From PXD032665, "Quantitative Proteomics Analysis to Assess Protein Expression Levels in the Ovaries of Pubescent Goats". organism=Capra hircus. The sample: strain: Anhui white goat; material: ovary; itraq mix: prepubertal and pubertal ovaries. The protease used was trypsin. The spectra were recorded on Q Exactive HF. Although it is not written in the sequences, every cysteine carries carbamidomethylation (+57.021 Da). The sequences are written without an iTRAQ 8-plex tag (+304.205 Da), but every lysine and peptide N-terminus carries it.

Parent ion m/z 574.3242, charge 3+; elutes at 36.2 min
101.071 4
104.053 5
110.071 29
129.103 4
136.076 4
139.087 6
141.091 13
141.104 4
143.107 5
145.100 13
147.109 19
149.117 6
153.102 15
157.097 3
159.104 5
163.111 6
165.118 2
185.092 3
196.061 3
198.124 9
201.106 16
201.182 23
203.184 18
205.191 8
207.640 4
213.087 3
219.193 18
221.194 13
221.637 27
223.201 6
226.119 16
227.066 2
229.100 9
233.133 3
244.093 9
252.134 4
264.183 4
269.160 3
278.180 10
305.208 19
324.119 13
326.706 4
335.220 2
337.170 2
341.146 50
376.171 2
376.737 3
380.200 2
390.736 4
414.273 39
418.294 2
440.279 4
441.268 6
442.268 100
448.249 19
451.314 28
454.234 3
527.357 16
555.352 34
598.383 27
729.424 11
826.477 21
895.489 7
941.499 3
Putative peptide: HLPQDPMFK
Match confidence: confident, 99%
Modifications: only the fixed ones; Molecular formula: C65[13C]14H125N19[15N]2O19S; Intensity explained: 67%; Bonds covered: 8 of 8; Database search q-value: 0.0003; Observed mass: 1719.951 Da
Matched peaks:
101.071 4 Imm-Q
104.053 5 Imm-M
110.071 29 Imm-H
129.103 4 unassigned
136.076 4 unassigned
139.087 6 unassigned
141.091 13 unassigned
141.104 4 unassigned
143.107 5 unassigned
145.100 13 unassigned
147.109 19 unassigned
149.117 6 unassigned
153.102 15 unassigned
157.097 3 unassigned
159.104 5 unassigned
163.111 6 unassigned
165.118 2 unassigned
185.092 3 DP-CO internal
196.061 3 unassigned
198.124 9 PQ-CO internal
201.106 16 PM-CO internal
201.182 23 unassigned
203.184 18 unassigned
205.191 8 unassigned
207.640 4 unassigned
213.087 3 DP internal
219.193 18 unassigned
221.194 13 unassigned
221.637 27 b1(2+)
223.201 6 unassigned
226.119 16 PQ internal
227.066 2 unassigned
229.100 9 PM internal
233.133 3 unassigned
244.093 9 QD internal
252.134 4 unassigned
264.183 4 unassigned
269.160 3 unassigned
278.180 10 b2(2+)
305.208 19 tag ion
324.119 13 unassigned
326.706 4 b3(2+)
335.220 2 unassigned
337.170 2 unassigned
341.146 50 PQD internal
376.171 2 unassigned
376.737 3 unassigned
380.200 2 unassigned
390.736 4 b4(2+)
414.273 39 a1
418.294 2 unassigned
440.279 4 unassigned
441.268 6 unassigned
442.268 100 b1
448.249 19 b5(2+)
451.314 28 y1
454.234 3 unassigned
527.357 16 a2
555.352 34 b2
598.383 27 y2
729.424 11 y3
826.477 21 y4
895.489 7 b5
941.499 3 y5